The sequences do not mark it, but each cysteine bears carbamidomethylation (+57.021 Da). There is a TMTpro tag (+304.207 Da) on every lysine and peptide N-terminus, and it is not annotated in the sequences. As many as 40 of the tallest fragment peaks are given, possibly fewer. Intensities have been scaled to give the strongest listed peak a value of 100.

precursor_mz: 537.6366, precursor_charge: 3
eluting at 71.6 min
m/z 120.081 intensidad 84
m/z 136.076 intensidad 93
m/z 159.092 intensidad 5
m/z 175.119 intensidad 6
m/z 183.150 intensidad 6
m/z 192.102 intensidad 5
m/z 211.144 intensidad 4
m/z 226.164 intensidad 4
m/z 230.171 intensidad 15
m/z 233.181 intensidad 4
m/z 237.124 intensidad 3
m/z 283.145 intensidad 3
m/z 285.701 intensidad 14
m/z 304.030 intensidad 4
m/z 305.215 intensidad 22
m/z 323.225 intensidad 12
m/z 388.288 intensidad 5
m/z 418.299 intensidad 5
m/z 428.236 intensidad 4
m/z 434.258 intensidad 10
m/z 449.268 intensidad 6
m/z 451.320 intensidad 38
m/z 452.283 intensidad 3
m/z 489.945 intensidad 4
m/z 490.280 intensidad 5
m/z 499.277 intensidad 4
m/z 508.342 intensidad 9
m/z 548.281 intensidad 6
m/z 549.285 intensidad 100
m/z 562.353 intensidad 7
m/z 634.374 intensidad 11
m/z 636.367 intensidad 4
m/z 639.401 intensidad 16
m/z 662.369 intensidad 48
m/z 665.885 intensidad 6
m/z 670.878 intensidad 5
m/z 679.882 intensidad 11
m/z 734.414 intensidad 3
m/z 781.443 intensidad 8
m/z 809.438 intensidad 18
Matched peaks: 451.320: y1 +K; 226.164: y1 2+; 639.401: y3 +TS; 434.258: b1 +E; 549.285: b2 +D; 662.369: b3 +I; 809.438: b4 +F; 634.374: a3; 781.443: a4; 120.081: Imm-F; 136.076: Imm-Y; 305.215: cleaved tag
Top hit: EDIFYTSK
Probability: 98%
Modified residues: only the fixed ones; Molecular formula: C62[13C]14H117N11[15N]4O22; Theoretical neutral mass: 1609.8849 Da; Explained intensity: 73%; Bond coverage: 6 of 7; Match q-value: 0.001; Neutral mass: 1609.888 Da; Order not shown by the fragments: T6-S7

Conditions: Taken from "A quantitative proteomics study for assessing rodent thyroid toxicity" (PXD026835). The origin of the sample is Rattus norvegicus. Experimental condition: strain: Wistar (RjHan:WI), male; material: liver; fraction: 1. The digestion used trypsin. Which instrument and fragmentation? Q Exactive HF and HCD.